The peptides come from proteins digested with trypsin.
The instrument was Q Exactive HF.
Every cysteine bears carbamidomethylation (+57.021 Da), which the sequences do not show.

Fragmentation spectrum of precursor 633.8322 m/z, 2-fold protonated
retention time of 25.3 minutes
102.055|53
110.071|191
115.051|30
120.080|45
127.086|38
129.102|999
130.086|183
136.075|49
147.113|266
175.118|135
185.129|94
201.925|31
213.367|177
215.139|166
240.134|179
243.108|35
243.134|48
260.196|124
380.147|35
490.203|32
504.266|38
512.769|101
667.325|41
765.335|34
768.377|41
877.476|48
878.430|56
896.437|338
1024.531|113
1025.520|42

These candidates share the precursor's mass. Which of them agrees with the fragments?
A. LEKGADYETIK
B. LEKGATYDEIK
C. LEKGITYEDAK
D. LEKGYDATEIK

(B)
Compare the matched b and y ions: 7 for A, 10 for B, 5 for C and 7 for D.

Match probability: 99%
Peak labels:
y(1)-H2O	129.102
y(8)	896.437
y(1)	147.113
y(1)-NH3	130.086
a(2)	215.139
y(2)	260.196
y(9)	1024.531
y(9) 2+	512.769
b(8)	878.430
imm. E	102.055
imm. Y	136.075
b(2)	243.134
y(5)	667.325
y(6)	768.377
y(4)	504.266
int(TYD)	380.147